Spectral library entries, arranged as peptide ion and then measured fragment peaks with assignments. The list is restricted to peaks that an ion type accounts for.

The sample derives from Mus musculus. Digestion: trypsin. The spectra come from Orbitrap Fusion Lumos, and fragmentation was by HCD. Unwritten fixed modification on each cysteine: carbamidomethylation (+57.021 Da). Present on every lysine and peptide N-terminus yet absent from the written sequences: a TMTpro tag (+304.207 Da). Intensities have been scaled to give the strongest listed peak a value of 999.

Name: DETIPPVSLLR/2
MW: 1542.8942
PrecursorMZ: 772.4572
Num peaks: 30
112.087 23 R-17 immonium
158.092 31 y1-17
175.119 372 y1
201.123 21 internal-SL
271.176 44 y2-17
288.202 57 y2
294.181 97 internal-PPV
305.214 68 cleaved tag
381.213 130 internal-PPVS
401.288 33 y3
420.241 310 b1
488.320 60 y4
494.299 81 internal-PPVSL
521.288 42 a2
549.286 155 b2
607.379 110 internal-PPVSLL
622.337 41 a3
632.320 82 b3-18
650.333 505 b3
667.414 51 y6-17
684.443 64 y6
735.422 202 a4
745.406 135 b4-18
763.413 770 b4
764.467 413 y7-17
781.493 999 y7
894.579 138 y8
995.624 268 y9
1106.660 73 y10-18
1124.668 812 y10
Assignment confidence: high, 99%

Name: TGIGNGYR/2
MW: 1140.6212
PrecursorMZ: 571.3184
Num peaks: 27
112.087 122 R-17 immonium
136.076 430 Y immonium
158.093 365 y1-17
175.119 999 y1
305.215 165 cleaved tag
321.156 199 y2-17
338.183 95 y2
378.178 169 y3-17
392.157 52 internal-GNGY
395.204 129 y3
406.262 257 b1
463.284 337 b2
492.221 218 y4-17
509.247 75 y4
548.373 231 a3
549.244 131 y5-17
562.312 299 prec-18(2+)
562.806 133 prec-17(2+)
566.269 206 y5
576.368 578 b3
633.392 342 b4
679.352 77 y6
719.347 110 y7-17
719.438 53 a5
736.375 357 y7
747.433 298 b5
804.455 585 b6
Assignment confidence: high, 99%

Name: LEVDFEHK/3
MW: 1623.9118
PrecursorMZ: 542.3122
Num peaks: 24
102.055 94 E immonium
110.071 400 H immonium
120.081 458 F immonium
294.693 564 y2(2+)
305.215 250 cleaved tag
350.210 137 y3-18(2+)
359.214 53 y3(2+)
390.303 177 a1
418.299 999 b1
432.748 85 y4(2+)
451.320 803 y1
490.262 42 y5(2+)
536.307 83 prec-18(3+)
547.342 368 b2
588.380 423 y2
646.414 127 b3
699.418 44 y3-18
717.421 110 y3
761.436 820 b4
880.511 101 a5
908.510 200 b5
979.517 53 y5
1009.553 44 a6
1037.549 300 b6
Assignment confidence: high, 99%

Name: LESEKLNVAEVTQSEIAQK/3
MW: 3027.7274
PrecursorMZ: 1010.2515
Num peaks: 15
305.215 321 cleaved tag
418.298 363 b1
451.319 999 y1
547.339 191 b2
579.378 691 y2
650.417 991 y3
654.905 232 b6(2+)
711.926 541 b7(2+)
761.461 743 b8(2+)
763.502 371 y4
796.979 501 b9(2+)
861.499 362 b10(2+)
861.999 525 b10(2+) iso1
979.571 383 y6
1208.681 349 y8
Assignment confidence: high, 99%

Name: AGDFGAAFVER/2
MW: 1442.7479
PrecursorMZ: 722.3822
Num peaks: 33
102.055 24 E immonium
112.087 33 R-17 immonium
120.081 191 F immonium
158.092 42 y1-17
175.119 422 y1
287.135 44 y2-17
304.162 57 y2
305.215 179 cleaved tag
347.172 23 internal-FGAA
348.257 96 a1
376.251 118 b1
386.203 29 y3-17
403.231 48 y3
433.272 37 b2
533.275 25 y4-17
548.301 238 b3
550.301 42 y4
621.336 42 y5
695.371 47 b4
713.383 23 prec-18(2+)
749.397 92 y7
752.392 151 b5
823.428 178 b6
879.445 23 y8-17
894.465 311 b7
896.464 999 y8
993.481 50 y9-18
994.461 26 y9-17
1011.489 51 y9
1013.542 24 a8
1041.534 130 b8
1068.512 163 y10
1140.608 54 b9
Assignment confidence: high, 99%